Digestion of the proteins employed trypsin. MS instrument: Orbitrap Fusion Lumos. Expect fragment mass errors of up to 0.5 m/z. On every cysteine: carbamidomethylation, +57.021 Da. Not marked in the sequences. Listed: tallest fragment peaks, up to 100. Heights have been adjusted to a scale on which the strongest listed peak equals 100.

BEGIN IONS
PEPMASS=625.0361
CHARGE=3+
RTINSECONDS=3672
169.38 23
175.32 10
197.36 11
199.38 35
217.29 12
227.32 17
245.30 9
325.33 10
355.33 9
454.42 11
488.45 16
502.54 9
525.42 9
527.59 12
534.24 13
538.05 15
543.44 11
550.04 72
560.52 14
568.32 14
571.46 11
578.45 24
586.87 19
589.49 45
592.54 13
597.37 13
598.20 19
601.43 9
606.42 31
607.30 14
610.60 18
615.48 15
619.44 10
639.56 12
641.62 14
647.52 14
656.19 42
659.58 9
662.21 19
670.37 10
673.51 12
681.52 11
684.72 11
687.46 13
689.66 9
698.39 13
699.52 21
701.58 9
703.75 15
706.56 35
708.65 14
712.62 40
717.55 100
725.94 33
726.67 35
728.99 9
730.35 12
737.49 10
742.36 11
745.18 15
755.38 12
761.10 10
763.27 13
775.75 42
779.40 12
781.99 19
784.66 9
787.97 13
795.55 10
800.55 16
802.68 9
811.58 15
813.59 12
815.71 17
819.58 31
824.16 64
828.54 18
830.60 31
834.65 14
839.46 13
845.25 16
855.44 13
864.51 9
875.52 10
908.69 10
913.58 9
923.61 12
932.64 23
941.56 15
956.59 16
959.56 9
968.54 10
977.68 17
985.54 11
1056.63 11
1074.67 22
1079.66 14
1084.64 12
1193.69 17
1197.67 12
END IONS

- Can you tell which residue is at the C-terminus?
  K (lysine).

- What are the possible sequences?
  LLPVQENFLIKFQGVK (99%)

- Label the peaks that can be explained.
  * 199.38 = a2
* 227.32 = b2
* 550.04 = y14³⁺
* 578.45 = y5
* 597.37 = y10²⁺
* 619.44 = parent-H2O³⁺
* 662.21 = y11²⁺
* 706.56 = y6
* 725.94 = y12²⁺
* 775.75 = y13²⁺
* 819.58 = y7
* 824.16 = y14²⁺
* 932.64 = y8
* 941.56 = b8
* 1079.66 = y9
* 1193.69 = y10